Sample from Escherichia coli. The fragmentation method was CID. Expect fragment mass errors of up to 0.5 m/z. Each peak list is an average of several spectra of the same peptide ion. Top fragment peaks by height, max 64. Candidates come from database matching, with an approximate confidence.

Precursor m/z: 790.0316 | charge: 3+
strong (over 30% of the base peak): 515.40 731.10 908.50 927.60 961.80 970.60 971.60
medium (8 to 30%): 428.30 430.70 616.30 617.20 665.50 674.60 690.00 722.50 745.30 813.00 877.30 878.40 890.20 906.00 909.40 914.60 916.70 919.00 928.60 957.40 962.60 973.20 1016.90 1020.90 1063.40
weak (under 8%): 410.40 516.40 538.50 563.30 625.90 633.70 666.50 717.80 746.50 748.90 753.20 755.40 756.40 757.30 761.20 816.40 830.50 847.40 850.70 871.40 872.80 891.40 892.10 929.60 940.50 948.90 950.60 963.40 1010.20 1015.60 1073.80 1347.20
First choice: DLIHGMDYESWLYETSPSPK
Confidence in the match: 0.90
Modified residues: none; Calculated mass: 2367.0729 Da; Bond coverage: 7 of 19; Protein match: ATP-dependent DNA helicase Rep (rep, P09980); Protein's organism: Escherichia coli
Peak assignments:
428.30 y4
515.40 y5
616.30 y6
745.30 y7
908.50 y8
674.60 b11 2+
731.10 b12 2+
877.30 b14 2+
927.60 b15 2+
970.60 b16 2+
1063.40 b18 2+
410.40 y4-H2O
665.50 b11-H2O 2+
516.40 y5 isotope
909.40 y8 isotope